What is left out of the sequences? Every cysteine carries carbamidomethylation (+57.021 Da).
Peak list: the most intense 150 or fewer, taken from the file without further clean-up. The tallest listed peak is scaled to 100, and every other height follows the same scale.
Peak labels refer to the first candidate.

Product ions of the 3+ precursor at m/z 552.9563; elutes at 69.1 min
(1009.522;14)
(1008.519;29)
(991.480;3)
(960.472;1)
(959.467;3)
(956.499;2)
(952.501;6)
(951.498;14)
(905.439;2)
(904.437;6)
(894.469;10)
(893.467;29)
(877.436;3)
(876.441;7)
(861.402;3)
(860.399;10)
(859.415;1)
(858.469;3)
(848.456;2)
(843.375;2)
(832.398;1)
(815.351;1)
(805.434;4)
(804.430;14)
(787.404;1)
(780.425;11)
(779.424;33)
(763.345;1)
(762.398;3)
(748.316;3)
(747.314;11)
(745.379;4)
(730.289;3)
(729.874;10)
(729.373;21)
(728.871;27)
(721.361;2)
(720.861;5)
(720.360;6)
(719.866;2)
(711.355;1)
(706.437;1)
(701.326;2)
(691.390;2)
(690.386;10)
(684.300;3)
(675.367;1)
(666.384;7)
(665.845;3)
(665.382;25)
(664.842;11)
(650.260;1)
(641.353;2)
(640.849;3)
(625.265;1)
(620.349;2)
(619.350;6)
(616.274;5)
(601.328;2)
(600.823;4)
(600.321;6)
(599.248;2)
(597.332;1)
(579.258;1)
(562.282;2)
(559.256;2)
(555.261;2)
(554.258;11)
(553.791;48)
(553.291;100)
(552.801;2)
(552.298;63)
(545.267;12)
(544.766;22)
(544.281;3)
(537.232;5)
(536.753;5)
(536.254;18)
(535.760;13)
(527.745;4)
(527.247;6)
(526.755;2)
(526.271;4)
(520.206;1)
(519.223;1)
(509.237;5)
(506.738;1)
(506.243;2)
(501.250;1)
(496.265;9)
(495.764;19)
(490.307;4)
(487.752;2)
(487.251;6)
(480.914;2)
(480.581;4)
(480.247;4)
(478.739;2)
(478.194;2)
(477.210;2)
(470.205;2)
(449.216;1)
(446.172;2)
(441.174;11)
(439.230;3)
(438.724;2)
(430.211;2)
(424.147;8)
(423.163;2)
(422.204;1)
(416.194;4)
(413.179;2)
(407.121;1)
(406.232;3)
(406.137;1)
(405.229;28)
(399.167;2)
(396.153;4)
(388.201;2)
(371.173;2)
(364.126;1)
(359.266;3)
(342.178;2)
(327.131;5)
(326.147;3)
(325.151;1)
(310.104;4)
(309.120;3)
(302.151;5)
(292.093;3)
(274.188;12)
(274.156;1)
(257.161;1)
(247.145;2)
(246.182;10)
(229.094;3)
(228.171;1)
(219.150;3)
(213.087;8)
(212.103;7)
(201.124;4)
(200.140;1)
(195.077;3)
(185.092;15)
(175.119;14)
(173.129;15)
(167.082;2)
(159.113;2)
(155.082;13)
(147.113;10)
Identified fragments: {"728.871": "y12(2+)", "729.373": "y12(2+) iso1", "173.129": "a2", "175.119": "y1", "664.842": "y11(2+)", "729.874": "y12(2+) iso2", "720.360": "y12-NH3(2+)", "600.321": "y10(2+)", "527.247": "b5-H2O", "720.861": "y12-NH3(2+) iso1", "201.124": "b2", "600.823": "y10(2+) iso1", "721.361": "y12-NH3(2+) iso2", "719.866": "y12-H2O(2+)", "956.499": "y8", "601.328": "y10(2+) iso2", "342.178": "b6-H2O(2+)"}
Top hit: SLQESRPFSVGFFR
ID confidence: fairly high
Calculated mass: 1655.8420 Da
Matched intensity: 13%
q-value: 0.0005
Observed mass: 1655.847 Da
Order not fixed by the main ion series: S1-L2, S5-R6, P7-F13
Probable second peptide in the scan: DPNNLFMVR [z=2] - b2 213.087, y2 274.188, b3 327.131, y3 405.229, b4 441.174, y4 552.298, b5 554.258, y5 665.382, b6 701.326, y6 779.424, y7 893.467

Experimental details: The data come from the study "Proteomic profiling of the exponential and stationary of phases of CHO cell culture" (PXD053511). The sample is from Cricetulus griseus. Sample details: strain: CHO-K1GS (non-antibody producing); material: cell pellet; medium: CD FortiCHO with 4 mM L-glutamine; treatment: cycloheximide before harvest; dose: 100 µg/ml for 5 min; time: 96 h (exponential phase). Protease for the digest: trypsin. Instrument = Orbitrap Eclipse; fragmentation = HCD.